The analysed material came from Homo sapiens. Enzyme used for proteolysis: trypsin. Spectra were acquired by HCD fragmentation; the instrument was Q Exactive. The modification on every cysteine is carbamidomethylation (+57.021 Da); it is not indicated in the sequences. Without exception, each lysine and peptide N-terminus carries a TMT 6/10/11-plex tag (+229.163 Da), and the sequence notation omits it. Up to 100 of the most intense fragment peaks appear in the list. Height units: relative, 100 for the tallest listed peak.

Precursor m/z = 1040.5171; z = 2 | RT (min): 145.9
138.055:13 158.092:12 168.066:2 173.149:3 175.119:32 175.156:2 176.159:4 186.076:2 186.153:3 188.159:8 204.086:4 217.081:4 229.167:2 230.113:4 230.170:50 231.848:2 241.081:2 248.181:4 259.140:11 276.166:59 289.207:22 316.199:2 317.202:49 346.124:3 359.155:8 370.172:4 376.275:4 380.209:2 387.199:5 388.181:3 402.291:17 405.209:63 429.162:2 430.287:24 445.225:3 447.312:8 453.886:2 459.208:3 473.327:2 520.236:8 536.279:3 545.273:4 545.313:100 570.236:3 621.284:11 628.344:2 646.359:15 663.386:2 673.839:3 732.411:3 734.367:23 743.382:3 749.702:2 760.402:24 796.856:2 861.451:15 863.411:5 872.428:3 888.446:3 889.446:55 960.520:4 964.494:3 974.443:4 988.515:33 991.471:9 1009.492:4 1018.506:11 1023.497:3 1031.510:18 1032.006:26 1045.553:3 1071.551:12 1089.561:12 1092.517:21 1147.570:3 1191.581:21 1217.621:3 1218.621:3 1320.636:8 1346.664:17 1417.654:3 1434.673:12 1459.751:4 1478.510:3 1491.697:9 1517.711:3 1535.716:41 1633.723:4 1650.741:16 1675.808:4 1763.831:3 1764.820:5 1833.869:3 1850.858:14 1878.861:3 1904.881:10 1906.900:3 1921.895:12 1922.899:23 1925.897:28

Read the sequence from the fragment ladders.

With a charge of 2+, the precursor at m/z 1040.5171 amounts to 2079.020 Da as a neutral molecule.

y series from the C-terminal end, starting value H2O + H+ (19.018):
y1 175.119: +156.101 = R
y2 276.166: +101.047 = T
y3 405.209: +129.043 = E
y4 520.236: +115.027 = D
y5 621.284: +101.048 = T
y6 734.367: +113.083 = L/I
y7 863.411: +129.044 = E
y8 991.471: +128.060 = Q
y9 1092.517: +101.046 = T
y10 1191.581: +99.064 = V
y11 1320.636: +129.055 = E
y12 1434.673: +114.037 = N
y13 1535.716: +101.043 = T
y14 1650.741: +115.025 = D
y15 1763.831: +113.090 = L/I
From the last y ion to the intact peptide (MH+): 316.20 = S with the terminal +229.16

The b ladder begins at 1.007 (a proton) and is read from the N-terminus:
b1 317.202: +316.195 = S with the terminal +229.16
b2 430.287: +113.085 = L/I
b3 545.313: +115.026 = D
b4 646.359: +101.046 = T
b5 760.402: +114.043 = N
b6 889.446: +129.044 = E
b7 988.515: +99.069 = V
b8 1089.561: +101.046 = T
b9 1217.621: +128.060 = Q
b10 1346.664: +129.043 = E
b11 1459.751: +113.087 = L/I
b13 1675.808: +216.057 = tentatively D + T, or E + S, order unknown
Remainder from the last b ion to MH+ minus water: 386.21 = a gap that this step does not resolve

Calculated mass 2079.017 Da; matched peptide SLDTNEVTQEITDETR. Note that the steps do not separate L from I.

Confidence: very high, 99%
Fragment annotation:
175.119,y1
276.166,y2
405.209,y3
520.236,y4
621.284,y5
734.367,y6
863.411,y7
991.471,y8
1092.517,y9
1191.581,y10
1320.636,y11
1434.673,y12
1535.716,y13
1650.741,y14
1763.831,y15
317.202,b1
430.287,b2
545.313,b3
646.359,b4
760.402,b5
889.446,b6
988.515,b7
1089.561,b8
1217.621,b9
1346.664,b10
1459.751,b11
1675.808,b13
158.092,y1-NH3
259.140,y2-NH3
387.199,y3-H2O
388.181,y3-NH3
974.443,y8-NH3
1417.654,y12-NH3
1517.711,y13-H2O
1633.723,y14-NH3
628.344,b4-H2O
743.382,b5-NH3
1071.551,b8-H2O
289.207,a1
402.291,a2
732.411,a5
861.451,a6
960.520,a7
1031.510,p-H2O²⁺
1032.006,p-NH3²⁺
217.081,internal DT
230.113,internal TQ
346.124,internal TDE
359.155,internal TQE
459.208,internal EITD
230.170,cleaved tag
1218.621,b9 iso1
1764.820,y15 iso1